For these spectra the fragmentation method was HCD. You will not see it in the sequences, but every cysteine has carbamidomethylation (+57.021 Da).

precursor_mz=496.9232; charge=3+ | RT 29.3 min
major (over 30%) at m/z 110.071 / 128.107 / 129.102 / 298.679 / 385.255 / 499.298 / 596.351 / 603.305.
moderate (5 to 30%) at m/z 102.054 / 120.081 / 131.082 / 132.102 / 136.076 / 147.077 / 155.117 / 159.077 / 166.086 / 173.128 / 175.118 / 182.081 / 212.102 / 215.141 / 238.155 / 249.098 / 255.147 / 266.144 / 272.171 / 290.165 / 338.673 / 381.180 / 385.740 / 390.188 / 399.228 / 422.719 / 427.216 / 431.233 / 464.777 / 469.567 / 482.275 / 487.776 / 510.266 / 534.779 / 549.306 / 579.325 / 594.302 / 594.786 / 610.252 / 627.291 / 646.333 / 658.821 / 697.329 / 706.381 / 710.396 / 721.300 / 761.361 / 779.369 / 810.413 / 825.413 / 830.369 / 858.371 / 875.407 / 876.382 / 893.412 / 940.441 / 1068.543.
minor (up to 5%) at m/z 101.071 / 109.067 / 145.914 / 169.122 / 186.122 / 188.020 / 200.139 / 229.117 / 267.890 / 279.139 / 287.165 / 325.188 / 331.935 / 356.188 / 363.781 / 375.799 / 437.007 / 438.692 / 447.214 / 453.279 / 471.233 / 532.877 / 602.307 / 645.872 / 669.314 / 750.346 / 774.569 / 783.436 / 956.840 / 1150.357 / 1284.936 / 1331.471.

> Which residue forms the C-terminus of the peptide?
Arginine, R.

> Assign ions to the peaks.
175.118 is y1 +R, 272.171 is y2 +P, 385.255 is y3 +L, 499.298 is y4 +N, 596.351 is y5 +P, 298.679 is y5++, 710.396 is y6 +N, 825.413 is y7 +D, 940.441 is y8 +D, 1068.543 is y9 +K, 534.779 is y9++, 603.305 is y10++ +H, 549.306 is b4, 779.369 is b6 +DD, 390.188 is b6++, 893.412 is b7 +N, 447.214 is b7++, 255.147 is y2-NH3, 482.275 is y4-NH3, 579.325 is y5-NH3, 290.165 is y5-NH3++, 594.302 is y10-H2O++, 594.786 is y10-NH3++, 658.821 is y11-NH3++, 646.333 is b5-H2O, 761.361 is b6-H2O, 381.180 is b6-H2O++, 875.407 is b7-H2O, 876.382 is b7-NH3, 438.692 is b7-NH3++, 128.107 is a1, 212.102 is int(NP), 325.188 is int(PNL), 101.071 is imm Q, 110.071 is imm H

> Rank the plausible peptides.
[+42.0106]-LQHKDDNPNLPR (confidence 99%)